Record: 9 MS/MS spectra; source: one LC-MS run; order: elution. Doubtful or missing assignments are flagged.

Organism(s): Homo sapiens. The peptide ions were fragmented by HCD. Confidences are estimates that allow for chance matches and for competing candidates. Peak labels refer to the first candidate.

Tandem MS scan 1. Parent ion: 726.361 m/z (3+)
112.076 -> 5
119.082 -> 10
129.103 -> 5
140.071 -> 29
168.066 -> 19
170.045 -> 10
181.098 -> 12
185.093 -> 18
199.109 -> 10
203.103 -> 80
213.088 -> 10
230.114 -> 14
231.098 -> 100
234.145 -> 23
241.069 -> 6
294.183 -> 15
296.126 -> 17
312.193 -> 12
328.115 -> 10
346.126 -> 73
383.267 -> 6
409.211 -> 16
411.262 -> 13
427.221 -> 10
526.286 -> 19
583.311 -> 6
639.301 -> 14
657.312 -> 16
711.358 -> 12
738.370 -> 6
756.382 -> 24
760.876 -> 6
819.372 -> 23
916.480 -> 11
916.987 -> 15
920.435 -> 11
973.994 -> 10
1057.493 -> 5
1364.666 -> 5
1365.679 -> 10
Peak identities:
234.145: y2+ +SK
819.372: y7+
920.435: y8+ +T
1057.493: y9+ +H
1364.666: y12+ +PPL
711.358: y13++ +G
760.876: y14++ +V
916.480: y17++ +PTL
973.994: y18++ +D
231.098: b2+ +TE
346.126: b3+ +D
657.312: b6+ +PTL
756.382: b7+ +V
129.103: y1-H2O+
213.088: b2-H2O+
328.115: b3-H2O+
639.301: b6-H2O+
738.370: b7-H2O+
203.103: a2+
181.098: internal PT-H2O
199.109: internal PT
294.183: internal PTL-H2O
312.193: internal PTL
411.262: internal PTLV
427.221: internal DPTL
916.987: y17++ M+1
Match: TEDPTLVGPPLHTPETEESK, probability 90%
Calculated mass: 2176.0536 Da

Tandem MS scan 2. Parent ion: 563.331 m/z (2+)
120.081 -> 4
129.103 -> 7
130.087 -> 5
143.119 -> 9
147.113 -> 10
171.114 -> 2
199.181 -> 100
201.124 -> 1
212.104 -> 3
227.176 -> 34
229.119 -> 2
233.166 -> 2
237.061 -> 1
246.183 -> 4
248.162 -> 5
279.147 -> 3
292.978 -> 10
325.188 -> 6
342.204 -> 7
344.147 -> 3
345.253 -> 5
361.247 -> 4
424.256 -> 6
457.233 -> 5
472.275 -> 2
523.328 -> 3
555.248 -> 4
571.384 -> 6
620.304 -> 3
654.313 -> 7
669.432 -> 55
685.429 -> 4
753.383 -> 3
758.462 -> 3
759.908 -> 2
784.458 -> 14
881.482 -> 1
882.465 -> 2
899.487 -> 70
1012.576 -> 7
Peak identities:
147.113: y1+ +K
246.183: y2+ +V
345.253: y3+ +V
669.432: y6+ +PNL
784.458: y7+ +D
899.487: y8+ +D
1012.576: y9+ +I
227.176: b2+ +II
342.204: b3+ +D
457.233: b4+ +D
129.103: y1-H2O+
130.087: y1-NH3+
881.482: y8-H2O+
882.465: y8-NH3+
199.181: a2+
201.124: internal ID-CO
212.104: internal PN
229.119: internal ID
325.188: internal PNL
344.147: internal IDD
424.256: internal PNLV
523.328: internal PNLVV
Match: IIDDPNLVVK, probability 50%; or LLDDPNLVVK, probability 50%
Mass alone cannot separate the I and L versions.

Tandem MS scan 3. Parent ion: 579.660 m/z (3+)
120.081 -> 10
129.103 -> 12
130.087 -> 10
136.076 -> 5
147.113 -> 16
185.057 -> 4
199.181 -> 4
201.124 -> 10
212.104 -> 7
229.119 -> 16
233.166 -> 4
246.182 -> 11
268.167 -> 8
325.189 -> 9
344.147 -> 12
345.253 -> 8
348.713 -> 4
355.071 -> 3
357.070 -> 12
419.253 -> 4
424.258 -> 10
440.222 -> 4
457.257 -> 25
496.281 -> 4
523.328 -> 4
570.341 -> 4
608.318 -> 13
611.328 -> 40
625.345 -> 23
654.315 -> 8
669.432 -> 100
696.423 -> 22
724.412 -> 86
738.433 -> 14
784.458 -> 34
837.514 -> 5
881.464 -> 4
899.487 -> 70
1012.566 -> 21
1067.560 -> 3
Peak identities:
147.113: y1+ +K
246.182: y2+ +V
345.253: y3+ +V
669.432: y6+ +PNL
784.458: y7+ +D
899.487: y8+ +D
1012.566: y9+ +L
129.103: y1-H2O+
130.087: y1-NH3+
201.124: internal LD-CO
212.104: internal NP
229.119: internal LD
268.167: internal PGL
325.189: internal PNL
344.147: internal LDD
424.258: internal PNLV
496.281: internal PGLLD
523.328: internal PNLVV
Match: LTKNPGLLDDPNLVVK at M+1, probability 55%; or LTKN[Deamidated]PGLLDDPNLVVK, probability 35%
A deamidated peptide is hard to tell from a heavier isotope of the unmodified one.

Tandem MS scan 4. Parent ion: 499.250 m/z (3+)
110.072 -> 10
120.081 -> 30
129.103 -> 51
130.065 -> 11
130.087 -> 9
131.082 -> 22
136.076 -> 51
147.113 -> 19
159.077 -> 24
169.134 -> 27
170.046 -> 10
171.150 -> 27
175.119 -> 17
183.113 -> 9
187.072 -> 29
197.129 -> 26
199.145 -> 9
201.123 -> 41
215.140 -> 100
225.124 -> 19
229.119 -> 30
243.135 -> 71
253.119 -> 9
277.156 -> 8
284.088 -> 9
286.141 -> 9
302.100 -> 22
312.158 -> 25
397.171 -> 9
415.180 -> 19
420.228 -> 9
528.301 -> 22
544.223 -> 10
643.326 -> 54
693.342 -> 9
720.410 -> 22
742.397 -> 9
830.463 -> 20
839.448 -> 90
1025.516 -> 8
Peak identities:
147.113: y1+ +K
528.301: y4+ +LHM
643.326: y5+ +D
742.397: y6+ +V
839.448: y7+ +P
420.228: y7++
1025.516: y9+ +GE
243.135: b2+ +IE
129.103: y1-H2O+
130.087: y1-NH3+
225.124: b2-H2O+
215.140: a2+
159.077: internal GE-CO
169.134: internal PV-CO
187.072: internal GE
197.129: internal PV
201.123: internal LN[Deamidated]-CO
229.119: internal LN[Deamidated]
284.088: internal N[Deamidated]GE-H2O
286.141: internal LN[Deamidated]G
302.100: internal N[Deamidated]GE
312.158: internal PVD
693.342: internal PVDLHM
110.072: imm. H
Match: IELN[Deamidated]GEPVDLHMK, probability 85%
Calculated mass: 1494.7388 Da

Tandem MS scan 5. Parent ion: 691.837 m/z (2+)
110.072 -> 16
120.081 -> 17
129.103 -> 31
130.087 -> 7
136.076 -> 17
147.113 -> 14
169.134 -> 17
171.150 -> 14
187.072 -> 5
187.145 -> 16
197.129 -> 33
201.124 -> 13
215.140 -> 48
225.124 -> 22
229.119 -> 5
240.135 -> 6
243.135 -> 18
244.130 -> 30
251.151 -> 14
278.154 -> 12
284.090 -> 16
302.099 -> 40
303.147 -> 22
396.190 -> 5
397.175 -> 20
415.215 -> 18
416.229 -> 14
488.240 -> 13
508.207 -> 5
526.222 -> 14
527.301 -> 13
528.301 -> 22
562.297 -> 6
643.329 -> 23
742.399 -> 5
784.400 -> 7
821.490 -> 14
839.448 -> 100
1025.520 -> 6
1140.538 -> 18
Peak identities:
147.113: y1+ +K
278.154: y2+ +M
415.215: y3+ +H
528.301: y4+ +L
643.329: y5+ +D
742.399: y6+ +V
839.448: y7+ +P
1025.520: y9+ +GE
1140.538: y10+ +N[Deamidated]
243.135: b2+ +EL
129.103: y1-H2O+
130.087: y1-NH3+
225.124: b2-H2O+
397.175: b4-H2O+
526.222: b5-H2O+
215.140: a2+
169.134: internal PV-CO
187.072: internal GE
197.129: internal PV
201.124: internal LN[Deamidated]-CO
229.119: internal LN[Deamidated]
251.151: internal LH
284.090: internal N[Deamidated]GE-H2O
302.099: internal N[Deamidated]GE
110.072: imm. H
Match: ELN[Deamidated]GEPVDLHMK, probability 99%
Calculated mass: 1381.6548 Da

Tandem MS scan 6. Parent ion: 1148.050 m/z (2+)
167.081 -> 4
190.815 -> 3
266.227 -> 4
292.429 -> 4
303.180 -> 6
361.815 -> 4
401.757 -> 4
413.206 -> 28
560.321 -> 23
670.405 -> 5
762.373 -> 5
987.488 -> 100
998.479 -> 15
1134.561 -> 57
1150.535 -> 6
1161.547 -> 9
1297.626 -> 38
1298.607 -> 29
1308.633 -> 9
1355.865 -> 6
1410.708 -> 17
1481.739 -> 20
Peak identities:
303.180: y3+ +GAR
560.321: y6+ +SGL
762.373: y8+ +SD
987.488: y10+ +PQ
1134.561: y11+ +F
1297.626: y12+ +Y
1410.708: y13+ +L
1481.739: y14+ +A
413.206: b4+
998.479: b10+
1161.547: b11+ +Y
1308.633: b12+ +F
167.081: b2-H2O+
Match: PSLDSENAALYFPQSDSGLGAR, probability 90%
Calculated mass: 2294.0815 Da

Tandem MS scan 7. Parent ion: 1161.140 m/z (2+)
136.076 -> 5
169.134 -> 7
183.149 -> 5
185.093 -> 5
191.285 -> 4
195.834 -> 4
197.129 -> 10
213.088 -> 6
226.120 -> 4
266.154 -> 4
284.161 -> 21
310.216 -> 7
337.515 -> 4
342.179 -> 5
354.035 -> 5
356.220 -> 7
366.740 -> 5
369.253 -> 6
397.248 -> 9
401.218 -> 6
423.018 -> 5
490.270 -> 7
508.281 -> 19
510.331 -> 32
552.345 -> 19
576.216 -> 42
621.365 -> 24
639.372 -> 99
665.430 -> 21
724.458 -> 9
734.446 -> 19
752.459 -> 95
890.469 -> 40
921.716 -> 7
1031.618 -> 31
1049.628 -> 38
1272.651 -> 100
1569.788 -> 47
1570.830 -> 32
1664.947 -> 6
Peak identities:
508.281: y4+
890.469: y8+
1272.651: y12+
185.093: b2+ +SP
284.161: b3+ +V
397.248: b4+ +I
510.331: b5+ +L
639.372: b6+ +E
752.459: b7+ +I
1049.628: b10+ +PSL
490.270: y4-H2O+
266.154: b3-H2O+
621.365: b6-H2O+
734.446: b7-H2O+
1031.618: b10-H2O+
369.253: a4+
169.134: internal PV-CO
197.129: internal PV
310.216: internal PVI
356.220: internal ILE
552.345: internal PVILE
665.430: internal PVILEI
136.076: imm. Y
Match: SPVILEIPSLPPSTPPSTPTYK, probability 90%
Calculated mass: 2320.2566 Da

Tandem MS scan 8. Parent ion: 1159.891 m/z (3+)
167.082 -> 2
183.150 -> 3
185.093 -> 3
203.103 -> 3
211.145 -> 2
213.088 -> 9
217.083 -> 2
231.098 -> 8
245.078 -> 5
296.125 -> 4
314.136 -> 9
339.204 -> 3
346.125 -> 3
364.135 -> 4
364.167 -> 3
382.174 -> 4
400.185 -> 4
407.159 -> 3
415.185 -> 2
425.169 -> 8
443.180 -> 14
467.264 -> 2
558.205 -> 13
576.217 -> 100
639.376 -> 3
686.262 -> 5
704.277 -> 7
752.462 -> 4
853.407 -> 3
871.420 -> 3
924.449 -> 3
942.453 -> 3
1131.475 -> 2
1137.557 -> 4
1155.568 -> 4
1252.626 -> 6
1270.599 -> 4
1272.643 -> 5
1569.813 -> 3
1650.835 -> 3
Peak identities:
364.135: y3+ +TED
576.217: y5+ +PD
704.277: y6+ +Q
1131.475: y11+
400.185: b5+
871.420: b10+
942.453: b11+ +A
1155.568: b14+ +GGV
1270.599: b15+ +D
1650.835: b19+
245.078: y2-H2O+
346.125: y3-H2O+
558.205: y5-H2O+
686.262: y6-H2O+
382.174: b5-H2O+
853.407: b10-H2O+
924.449: b11-H2O+
1137.557: b14-H2O+
167.082: internal PS-H2O
183.150: internal PL-CO
185.093: internal PS
203.103: internal TE-CO
211.145: internal PL
213.088: internal DP
217.083: internal DT
231.098: internal TE
296.125: internal PDT-H2O
314.136: internal PDT
339.204: internal PIQ
443.180: internal PDTE
467.264: internal PIQQ
Match: GGPSTPSTSVAGGVDPLGLPIQQTEAGADLQPDTED, probability 90%
Calculated mass: 3476.6431 Da

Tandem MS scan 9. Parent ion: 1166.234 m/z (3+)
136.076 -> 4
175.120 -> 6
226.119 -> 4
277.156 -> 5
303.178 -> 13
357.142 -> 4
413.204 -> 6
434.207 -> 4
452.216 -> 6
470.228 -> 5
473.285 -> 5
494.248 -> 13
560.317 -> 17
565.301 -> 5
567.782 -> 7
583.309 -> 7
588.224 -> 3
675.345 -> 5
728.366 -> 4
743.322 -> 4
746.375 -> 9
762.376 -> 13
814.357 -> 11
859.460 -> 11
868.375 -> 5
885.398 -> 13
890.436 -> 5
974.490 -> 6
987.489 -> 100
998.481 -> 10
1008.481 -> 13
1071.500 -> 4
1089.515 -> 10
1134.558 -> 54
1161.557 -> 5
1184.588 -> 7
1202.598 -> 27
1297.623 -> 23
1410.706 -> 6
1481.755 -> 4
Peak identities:
175.120: y1+ +R
303.178: y3+ +GA
473.285: y5+ +GL
560.317: y6+ +S
675.345: y7+ +D
762.376: y8+ +S
890.436: y9+ +Q
987.489: y10+ +P
494.248: y10++
1134.558: y11+ +F
567.782: y11++
1297.623: y12+ +Y
1410.706: y13+ +L
1481.755: y14+ +A
470.228: b5+
583.309: b6+ +I
746.375: b7+ +Y
859.460: b8+ +L
974.490: b9+ +D
1089.515: b10+ +D
1202.598: b11+ +L
452.216: b5-H2O+
565.301: b6-H2O+
728.366: b7-H2O+
1071.500: b10-H2O+
1184.588: b11-H2O+
226.119: internal PQ
277.156: internal IY
357.142: internal GPSD
413.204: internal PSDI
136.076: imm. Y
Match: LGPSDIYLDDLPSLDSENAALYFPQSDSGLGAR, probability 99%
Calculated mass: 3495.6682 Da